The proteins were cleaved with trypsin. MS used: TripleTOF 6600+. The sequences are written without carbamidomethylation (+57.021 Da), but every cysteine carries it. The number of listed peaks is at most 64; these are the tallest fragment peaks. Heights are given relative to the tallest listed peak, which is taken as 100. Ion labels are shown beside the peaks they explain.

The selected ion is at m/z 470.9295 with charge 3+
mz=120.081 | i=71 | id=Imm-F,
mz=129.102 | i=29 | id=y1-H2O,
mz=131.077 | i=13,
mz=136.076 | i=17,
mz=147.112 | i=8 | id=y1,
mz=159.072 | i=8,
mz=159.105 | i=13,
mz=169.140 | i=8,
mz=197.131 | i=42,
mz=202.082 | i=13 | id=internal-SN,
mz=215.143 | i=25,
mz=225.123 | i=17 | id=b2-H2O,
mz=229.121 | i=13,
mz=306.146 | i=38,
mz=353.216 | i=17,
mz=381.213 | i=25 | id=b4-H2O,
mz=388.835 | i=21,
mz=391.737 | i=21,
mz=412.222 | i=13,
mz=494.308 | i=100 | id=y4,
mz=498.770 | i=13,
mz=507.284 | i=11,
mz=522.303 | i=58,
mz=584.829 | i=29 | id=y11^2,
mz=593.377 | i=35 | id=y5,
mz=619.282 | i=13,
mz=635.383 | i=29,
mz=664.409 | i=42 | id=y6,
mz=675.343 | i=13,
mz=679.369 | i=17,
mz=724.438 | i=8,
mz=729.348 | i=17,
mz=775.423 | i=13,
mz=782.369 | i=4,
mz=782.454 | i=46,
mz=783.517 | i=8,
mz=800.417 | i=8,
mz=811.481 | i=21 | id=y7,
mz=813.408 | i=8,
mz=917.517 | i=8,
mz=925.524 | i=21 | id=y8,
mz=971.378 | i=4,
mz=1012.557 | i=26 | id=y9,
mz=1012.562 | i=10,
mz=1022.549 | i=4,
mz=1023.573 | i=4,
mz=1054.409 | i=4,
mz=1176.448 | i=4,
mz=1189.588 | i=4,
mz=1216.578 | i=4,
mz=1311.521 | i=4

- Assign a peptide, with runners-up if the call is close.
  EIGVSNFAVPHLK - 99%
Likely also present: SAFLYAIR (2+), giving b3 306.146, y4 522.303, y5 635.383, y6 782.454